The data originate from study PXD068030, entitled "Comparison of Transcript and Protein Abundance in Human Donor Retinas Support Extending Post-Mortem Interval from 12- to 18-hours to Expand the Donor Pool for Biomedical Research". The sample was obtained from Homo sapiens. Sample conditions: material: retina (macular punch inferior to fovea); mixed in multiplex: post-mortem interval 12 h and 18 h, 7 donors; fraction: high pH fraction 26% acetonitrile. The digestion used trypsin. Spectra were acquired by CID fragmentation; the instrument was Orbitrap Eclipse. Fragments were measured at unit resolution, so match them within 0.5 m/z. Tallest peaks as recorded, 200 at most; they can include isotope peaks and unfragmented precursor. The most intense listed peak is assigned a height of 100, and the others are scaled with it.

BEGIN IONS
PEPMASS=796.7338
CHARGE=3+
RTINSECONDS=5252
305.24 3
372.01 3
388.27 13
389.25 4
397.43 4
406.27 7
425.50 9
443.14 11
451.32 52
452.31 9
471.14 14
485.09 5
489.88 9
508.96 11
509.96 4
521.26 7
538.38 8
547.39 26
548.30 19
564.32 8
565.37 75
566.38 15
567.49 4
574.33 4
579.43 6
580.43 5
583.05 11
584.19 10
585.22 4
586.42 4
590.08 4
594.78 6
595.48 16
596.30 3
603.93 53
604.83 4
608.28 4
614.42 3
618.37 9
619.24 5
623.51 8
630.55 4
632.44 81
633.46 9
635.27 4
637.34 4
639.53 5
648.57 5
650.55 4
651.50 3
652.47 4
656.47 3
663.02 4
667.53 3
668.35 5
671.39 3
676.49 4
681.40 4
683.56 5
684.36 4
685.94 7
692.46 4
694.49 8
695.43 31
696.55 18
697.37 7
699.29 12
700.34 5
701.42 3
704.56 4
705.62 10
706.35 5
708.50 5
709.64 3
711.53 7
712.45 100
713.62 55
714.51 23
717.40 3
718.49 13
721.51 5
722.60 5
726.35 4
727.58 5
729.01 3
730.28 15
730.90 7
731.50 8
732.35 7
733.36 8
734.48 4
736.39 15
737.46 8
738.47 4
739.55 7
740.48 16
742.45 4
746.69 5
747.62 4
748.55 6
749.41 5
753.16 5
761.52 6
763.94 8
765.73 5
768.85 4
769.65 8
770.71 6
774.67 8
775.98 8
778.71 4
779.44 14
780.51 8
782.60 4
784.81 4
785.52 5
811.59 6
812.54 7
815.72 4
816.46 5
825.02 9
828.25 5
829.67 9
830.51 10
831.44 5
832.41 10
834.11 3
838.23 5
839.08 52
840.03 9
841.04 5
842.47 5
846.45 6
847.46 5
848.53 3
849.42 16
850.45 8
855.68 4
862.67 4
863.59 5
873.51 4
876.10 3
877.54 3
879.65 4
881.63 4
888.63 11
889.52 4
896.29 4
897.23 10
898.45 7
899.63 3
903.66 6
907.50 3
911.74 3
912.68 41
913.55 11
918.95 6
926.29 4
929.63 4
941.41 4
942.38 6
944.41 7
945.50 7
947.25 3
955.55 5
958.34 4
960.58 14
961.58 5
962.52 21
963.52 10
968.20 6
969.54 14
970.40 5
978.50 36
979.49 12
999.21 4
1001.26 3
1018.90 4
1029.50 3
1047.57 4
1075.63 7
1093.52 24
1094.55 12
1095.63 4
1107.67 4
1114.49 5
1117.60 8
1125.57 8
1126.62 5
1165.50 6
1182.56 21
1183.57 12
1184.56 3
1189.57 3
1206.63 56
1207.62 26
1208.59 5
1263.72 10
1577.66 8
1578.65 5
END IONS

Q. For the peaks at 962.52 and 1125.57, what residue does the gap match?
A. The gap comes to 163.05. The residue that fits is tyrosine (Y), residue mass 163.06.

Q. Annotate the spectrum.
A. y1 at 451.32; y2 at 565.37; y3 at 712.45; y4 at 811.59; y5 at 962.52; y6 at 1125.57; y7 at 1182.56; b1 at 406.27; b2 at 521.26; b3 at 608.28; b4 at 736.39; b5 at 849.42; b6 at 978.50; b6^2 at 489.88; b7 at 1093.52; b8 at 1206.63; b8^2 at 603.93; b9 at 1263.72; b9^2 at 632.44; b11 at 1577.66; b12^2 at 839.08; b13^2 at 912.68; b14^2 at 969.54; y3-H2O at 694.49; y3-NH3 at 695.43; b5-NH3 at 832.41; b7^2 or y2-H2O at 547.39; b14-H2O^2 or b6-H2O at 960.58; y1+i at 452.31; y2+i at 566.38; y3-NH3+i at 696.55; y3+i at 713.62; b4+i at 737.46; b5+i at 850.45; y5+i at 963.52; b6+i at 979.49; b7+i at 1094.55; y6+i at 1126.62; y7+i at 1183.57; b8+i at 1207.62; b11+i at 1578.65

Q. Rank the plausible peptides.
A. [TMTpro]-TDSQLEDLGYC[Trioxidation]VFNK[TMTpro] (90%)

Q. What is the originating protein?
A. Microtubule-associated protein 2 (MAP2, P11137), residues 860 to 874.